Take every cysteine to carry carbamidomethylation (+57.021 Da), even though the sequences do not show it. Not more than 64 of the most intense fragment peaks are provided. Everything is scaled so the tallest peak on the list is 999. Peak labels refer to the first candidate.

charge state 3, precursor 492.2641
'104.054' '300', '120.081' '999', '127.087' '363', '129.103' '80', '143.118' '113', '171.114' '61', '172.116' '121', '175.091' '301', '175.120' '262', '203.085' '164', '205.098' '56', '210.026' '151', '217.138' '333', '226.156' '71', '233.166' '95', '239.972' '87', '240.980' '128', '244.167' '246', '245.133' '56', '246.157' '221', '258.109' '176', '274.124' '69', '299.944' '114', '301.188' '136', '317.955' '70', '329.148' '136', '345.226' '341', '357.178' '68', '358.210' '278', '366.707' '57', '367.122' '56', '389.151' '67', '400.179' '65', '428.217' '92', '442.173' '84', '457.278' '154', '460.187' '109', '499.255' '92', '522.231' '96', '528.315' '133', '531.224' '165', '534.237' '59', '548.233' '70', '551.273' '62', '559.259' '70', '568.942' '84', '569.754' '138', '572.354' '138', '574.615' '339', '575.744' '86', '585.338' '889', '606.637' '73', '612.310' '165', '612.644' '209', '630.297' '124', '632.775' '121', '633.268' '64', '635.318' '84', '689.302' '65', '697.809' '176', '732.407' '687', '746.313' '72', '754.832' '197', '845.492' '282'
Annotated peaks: 244.17 (y2); 301.19 (y3); 358.21 (y4); 457.28 (y5); 528.32 (y6); 585.34 (y7); 732.41 (y8); 366.71 (y8 2+); 845.49 (y9); 203.09 (b2); 274.12 (b3); 460.19 (b5); 531.22 (b6); 630.30 (b7); 129.10 (y1-H2O); 226.16 (y2-H2O); 442.17 (b5-H2O); 175.09 (a2); 143.12 (int(AV-CO)); 171.11 (int(AV)); 205.10 (int(FG)); 258.11 (int(AAD)); 329.15 (int(AADA)); 357.18 (int(ADAV)); 389.15 (int(MAAD)); 104.05 (immonium M); 120.08 (immonium F)
Ranked matches:
  AMAADAVLFGAVGGPK, 99%
Modifications: none; Error: +3.7 ppm; Explained intensity: 54%; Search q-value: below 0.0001

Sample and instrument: Protein cleavage by trypsin. MS used: Q Exactive.